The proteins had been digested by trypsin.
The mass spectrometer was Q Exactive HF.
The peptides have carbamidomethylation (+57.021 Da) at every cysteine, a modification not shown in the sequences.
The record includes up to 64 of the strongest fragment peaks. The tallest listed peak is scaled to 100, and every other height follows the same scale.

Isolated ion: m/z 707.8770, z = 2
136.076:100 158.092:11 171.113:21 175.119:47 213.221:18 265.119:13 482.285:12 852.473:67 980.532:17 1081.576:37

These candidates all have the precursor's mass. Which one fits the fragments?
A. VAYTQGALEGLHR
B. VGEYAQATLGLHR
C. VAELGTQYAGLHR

VAYTQGALEGLHR, choice A.

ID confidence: 99%
Peak identities: 136.076 = imm. Y; 158.092 = y1-NH3; 171.113 = b2; 175.119 = y1; 265.119 = int YT; 482.285 = y4; 852.473 = y8; 980.532 = y9; 1081.576 = y10